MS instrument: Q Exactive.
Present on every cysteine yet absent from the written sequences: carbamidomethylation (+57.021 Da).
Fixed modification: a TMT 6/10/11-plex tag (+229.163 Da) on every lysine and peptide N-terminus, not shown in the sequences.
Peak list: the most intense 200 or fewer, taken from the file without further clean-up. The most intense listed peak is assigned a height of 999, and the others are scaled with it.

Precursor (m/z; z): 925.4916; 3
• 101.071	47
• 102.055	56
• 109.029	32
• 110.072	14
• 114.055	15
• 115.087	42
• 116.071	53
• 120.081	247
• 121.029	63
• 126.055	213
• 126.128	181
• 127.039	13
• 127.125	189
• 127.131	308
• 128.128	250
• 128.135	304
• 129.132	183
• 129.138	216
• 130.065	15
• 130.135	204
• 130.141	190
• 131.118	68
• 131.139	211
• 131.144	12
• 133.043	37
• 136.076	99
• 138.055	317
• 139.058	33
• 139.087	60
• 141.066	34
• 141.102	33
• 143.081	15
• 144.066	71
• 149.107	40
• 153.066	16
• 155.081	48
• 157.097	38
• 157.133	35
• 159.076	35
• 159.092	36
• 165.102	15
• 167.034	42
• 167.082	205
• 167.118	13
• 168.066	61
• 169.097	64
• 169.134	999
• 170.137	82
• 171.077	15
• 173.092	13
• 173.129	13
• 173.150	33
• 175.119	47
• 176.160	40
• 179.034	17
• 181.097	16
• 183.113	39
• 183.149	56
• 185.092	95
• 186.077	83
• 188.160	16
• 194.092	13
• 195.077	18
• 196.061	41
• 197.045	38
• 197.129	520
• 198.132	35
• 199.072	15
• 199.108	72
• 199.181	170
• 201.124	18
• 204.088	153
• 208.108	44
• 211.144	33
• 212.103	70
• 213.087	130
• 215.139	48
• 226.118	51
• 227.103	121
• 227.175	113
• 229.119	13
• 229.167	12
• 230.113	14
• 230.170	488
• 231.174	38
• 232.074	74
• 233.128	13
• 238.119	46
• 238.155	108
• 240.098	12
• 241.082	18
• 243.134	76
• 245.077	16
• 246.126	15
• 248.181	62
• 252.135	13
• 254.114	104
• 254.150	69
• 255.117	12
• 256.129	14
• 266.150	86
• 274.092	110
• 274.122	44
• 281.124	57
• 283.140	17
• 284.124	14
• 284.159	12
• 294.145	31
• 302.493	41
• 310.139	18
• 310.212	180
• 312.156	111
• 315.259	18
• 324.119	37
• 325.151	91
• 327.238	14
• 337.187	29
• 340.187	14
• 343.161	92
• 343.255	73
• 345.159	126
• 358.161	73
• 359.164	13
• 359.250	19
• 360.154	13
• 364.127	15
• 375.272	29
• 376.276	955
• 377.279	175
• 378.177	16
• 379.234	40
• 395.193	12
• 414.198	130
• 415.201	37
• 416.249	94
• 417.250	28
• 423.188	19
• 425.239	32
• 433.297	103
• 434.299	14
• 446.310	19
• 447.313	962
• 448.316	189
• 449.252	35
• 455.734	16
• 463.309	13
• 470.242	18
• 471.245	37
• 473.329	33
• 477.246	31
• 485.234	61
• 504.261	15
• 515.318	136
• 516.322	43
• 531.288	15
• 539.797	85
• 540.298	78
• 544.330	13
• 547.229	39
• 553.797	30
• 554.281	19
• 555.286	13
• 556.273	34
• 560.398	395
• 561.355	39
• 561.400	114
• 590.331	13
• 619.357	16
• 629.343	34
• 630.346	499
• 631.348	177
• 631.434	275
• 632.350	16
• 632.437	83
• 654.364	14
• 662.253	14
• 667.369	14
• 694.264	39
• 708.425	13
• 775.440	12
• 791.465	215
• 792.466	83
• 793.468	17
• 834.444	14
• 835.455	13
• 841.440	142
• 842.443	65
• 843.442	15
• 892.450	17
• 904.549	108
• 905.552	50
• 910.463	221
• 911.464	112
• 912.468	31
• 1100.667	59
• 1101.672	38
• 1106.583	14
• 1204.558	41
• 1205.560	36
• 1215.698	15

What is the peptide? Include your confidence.
1. WVDPNS[+79.9663]PVLLEDPVLCALAK [0.99]

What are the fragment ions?
m/z 102.055: imm. E
m/z 126.128: reporter
m/z 127.125: reporter
m/z 127.131: reporter
m/z 128.128: reporter
m/z 128.135: reporter
m/z 129.132: reporter
m/z 129.138: reporter
m/z 130.135: reporter
m/z 130.141: reporter
m/z 131.139: reporter
m/z 131.144: reporter
m/z 133.043: imm. C(cam)
m/z 159.092: imm. W
m/z 230.170: cleaved tag
m/z 231.174: cleaved tag iso1
m/z 310.212: int PVL
m/z 312.156: int VDP
m/z 345.159: int LCA
m/z 358.161: int LED
m/z 359.164: int LED iso1
m/z 359.250: y1-NH3+
m/z 364.127: int S[+79.9663]PV
m/z 376.276: y1+
m/z 377.279: y1+ iso1
m/z 416.249: b1+
m/z 417.250: b1+ iso1
m/z 425.239: int DPVL
m/z 447.313: y2+
m/z 448.316: y2+ iso1
m/z 470.242: int PVLC
m/z 471.245: int LLED
m/z 515.318: b2+
m/z 516.322: b2+ iso1
m/z 560.398: y3+
m/z 561.400: y3+ iso1
m/z 630.346: b3+
m/z 631.348: b3+ iso1
m/z 631.434: y4+
m/z 632.350: b3+ iso2
m/z 632.437: y4+ iso1
m/z 654.364: int PVLCAL
m/z 667.369: int PVLLED
m/z 791.465: y5+
m/z 792.466: y5+ iso1
m/z 793.468: y5+ iso2
m/z 841.440: b5+
m/z 842.443: b5+ iso1
m/z 843.442: b5+ iso2
m/z 904.549: y6+
m/z 905.552: y6+ iso1
m/z 910.463: b6-H3PO4+
m/z 911.464: b6-H3PO4+ iso1
m/z 912.468: b6-H3PO4+ iso2
m/z 1100.667: y8+
m/z 1101.672: y8+ iso1
m/z 1106.583: b8-H3PO4+
m/z 1204.558: b8+
m/z 1205.560: b8+ iso1
m/z 1215.698: y9+